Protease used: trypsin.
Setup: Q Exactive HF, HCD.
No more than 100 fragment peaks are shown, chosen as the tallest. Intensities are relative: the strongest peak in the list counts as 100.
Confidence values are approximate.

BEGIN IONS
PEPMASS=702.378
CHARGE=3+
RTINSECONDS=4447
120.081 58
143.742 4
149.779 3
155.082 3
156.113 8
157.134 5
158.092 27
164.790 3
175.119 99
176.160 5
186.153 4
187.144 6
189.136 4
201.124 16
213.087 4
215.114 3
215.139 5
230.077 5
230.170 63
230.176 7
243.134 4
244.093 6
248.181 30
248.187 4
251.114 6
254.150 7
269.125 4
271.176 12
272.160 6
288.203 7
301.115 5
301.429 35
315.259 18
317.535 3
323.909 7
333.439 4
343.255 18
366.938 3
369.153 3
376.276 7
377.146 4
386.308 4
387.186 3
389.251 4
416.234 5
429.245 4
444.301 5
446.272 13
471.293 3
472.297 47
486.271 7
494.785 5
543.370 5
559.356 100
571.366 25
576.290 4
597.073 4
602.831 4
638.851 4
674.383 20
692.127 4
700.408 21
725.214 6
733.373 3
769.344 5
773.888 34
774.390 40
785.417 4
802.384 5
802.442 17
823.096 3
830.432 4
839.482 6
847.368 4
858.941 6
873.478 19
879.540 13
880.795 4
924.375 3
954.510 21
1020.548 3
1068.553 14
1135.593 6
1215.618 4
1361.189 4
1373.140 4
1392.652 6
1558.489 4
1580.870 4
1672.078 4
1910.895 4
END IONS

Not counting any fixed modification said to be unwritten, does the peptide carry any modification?
Yes - a TMT 6/10/11-plex tag on the N-terminus.

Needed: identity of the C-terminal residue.
Residue: arginine (R).

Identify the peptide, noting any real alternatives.
(+229.16)-LEVERDNFAQDLGTLR
Certainty: very strong, 99%
Also possible: none

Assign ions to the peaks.
Imm-F (120.081), y1-NH3 (158.092), y1 (175.119), internal TL-CO (187.144), internal TL (215.139), internal DN (230.077), intact tag (230.170), internal QD (244.093), internal LGT-H2O (254.150), y2-NH3 (271.176), internal LGT (272.160), y2 (288.203), a1 (315.259), b1 (343.255), internal DNF (377.146), internal DLGT (387.186), y3 (389.251), y4-NH3 (429.245), a2 (444.301), y4 (446.272), b2 (472.297), b6^2 (486.271), a3 (543.370), y5 (559.356), b3 (571.366), y6 (674.383), b4 (700.408), b11^2 (773.888), b11^2 13C (774.390), y7-NH3 (785.417), y7 (802.442), b12^2 (830.432), b5-NH3 (839.482), b13^2 (858.941), y8 (873.478), b6-NH3 (954.510), y9 (1020.548), b7-NH3 (1068.553), b8-NH3 (1215.618)

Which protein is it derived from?
Glial fibrillary acidic protein (Gfap, P03995), residues 134 to 149.

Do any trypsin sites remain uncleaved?
1, located after R5.

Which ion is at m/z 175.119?
m/z 175.119 represents y1, namely the last residue (R), charge 1+.